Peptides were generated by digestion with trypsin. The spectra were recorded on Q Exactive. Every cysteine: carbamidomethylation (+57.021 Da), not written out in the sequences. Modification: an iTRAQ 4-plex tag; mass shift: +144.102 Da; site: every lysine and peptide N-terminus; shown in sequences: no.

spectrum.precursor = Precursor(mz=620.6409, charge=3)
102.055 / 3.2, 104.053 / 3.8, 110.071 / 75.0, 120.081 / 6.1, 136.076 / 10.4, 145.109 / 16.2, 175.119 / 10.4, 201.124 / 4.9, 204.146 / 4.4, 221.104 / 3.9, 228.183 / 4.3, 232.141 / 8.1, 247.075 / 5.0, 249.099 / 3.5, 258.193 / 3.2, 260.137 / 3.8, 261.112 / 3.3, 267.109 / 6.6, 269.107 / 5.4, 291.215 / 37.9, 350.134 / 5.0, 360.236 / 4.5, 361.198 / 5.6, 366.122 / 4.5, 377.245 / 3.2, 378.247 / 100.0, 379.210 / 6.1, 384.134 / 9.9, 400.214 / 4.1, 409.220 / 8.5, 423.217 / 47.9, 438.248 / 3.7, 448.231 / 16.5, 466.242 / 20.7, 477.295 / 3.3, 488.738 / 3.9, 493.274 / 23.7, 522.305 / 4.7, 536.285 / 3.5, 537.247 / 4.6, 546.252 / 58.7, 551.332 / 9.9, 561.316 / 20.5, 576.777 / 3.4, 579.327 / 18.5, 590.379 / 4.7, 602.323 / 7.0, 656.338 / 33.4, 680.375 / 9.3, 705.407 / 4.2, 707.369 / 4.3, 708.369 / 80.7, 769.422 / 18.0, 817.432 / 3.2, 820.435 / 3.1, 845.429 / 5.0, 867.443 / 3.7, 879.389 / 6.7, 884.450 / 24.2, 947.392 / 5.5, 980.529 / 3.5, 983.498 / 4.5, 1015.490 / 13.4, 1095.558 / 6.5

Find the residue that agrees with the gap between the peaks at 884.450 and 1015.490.
The gap comes to 131.040. The residue that fits is methionine (M), residue mass 131.040.

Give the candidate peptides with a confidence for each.
1. SFSLEHMDIYDSK: 99%

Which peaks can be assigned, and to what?
291.22: y1
378.25: y2
493.27: y3
656.34: y4
769.42: y5
884.45: y6
1015.49: y7
576.78: y8^2+
232.14: b1
379.21: b2
466.24: b3
579.33: b4
708.37: b5
845.43: b6
423.22: b6^2+
488.74: b7^2+
546.25: b8^2+
360.24: y2-H2O
361.20: b2-H2O
448.23: b3-H2O
561.32: b4-H2O
537.25: b8-H2O^2+
204.15: a1
438.25: a3
551.33: a4
680.38: a5
817.43: a6
201.12: internal-SL
247.08: internal-MD
249.10: internal-EH-H2O
267.11: internal-EH
269.11: internal-HM
384.13: internal-HMD
102.06: immonium E
104.05: immonium M
110.07: immonium H
120.08: immonium F
136.08: immonium Y
145.11: tag ion

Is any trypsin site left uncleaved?
No missed sites.

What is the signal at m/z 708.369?
At m/z 708.369 the ion is b5, which denotes the first 5 residues (SFSLE), charge 1+.

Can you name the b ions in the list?
b1, b2, b3, b4, b5, b6, b7 and b8.

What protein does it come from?
Ectonucleotide pyrophosphatase/phosphodiesterase family member 5 (Enpp5, Q9EQG7), residues 103 to 115.